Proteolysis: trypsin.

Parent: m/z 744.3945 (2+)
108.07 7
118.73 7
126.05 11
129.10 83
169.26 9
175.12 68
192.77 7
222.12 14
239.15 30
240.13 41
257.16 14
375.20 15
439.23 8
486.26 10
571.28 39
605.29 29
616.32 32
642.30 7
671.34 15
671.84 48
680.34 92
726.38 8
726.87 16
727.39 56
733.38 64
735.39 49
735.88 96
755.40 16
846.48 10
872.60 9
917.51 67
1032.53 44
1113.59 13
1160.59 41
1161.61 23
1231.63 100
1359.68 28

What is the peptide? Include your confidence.
KQAQDAIKTEAER (very strong, 99%)

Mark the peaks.
175.12 -> y1 | 239.15 -> b2-H2O | 240.13 -> b2-NH3 | 257.16 -> b2 | 375.20 -> y3 | 439.23 -> b4-NH3 | 571.28 -> b5 | 605.29 -> y5 | 616.32 -> y11++ | 671.34 -> y12-H2O++ | 671.84 -> y12-NH3++ | 680.34 -> y12++ | 733.38 -> y6 | 735.39 -> precursor-H2O++ | 735.88 -> precursor-NH3++ | 755.40 -> b7 | 846.48 -> y7 | 917.51 -> y8 | 1032.53 -> y9 | 1113.59 -> b10 | 1160.59 -> y10 | 1231.63 -> y11 | 1359.68 -> y12

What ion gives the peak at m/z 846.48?
The ion at m/z 846.48 is y7, corresponding to the last 7 residues (IKTEAER), charge 1+.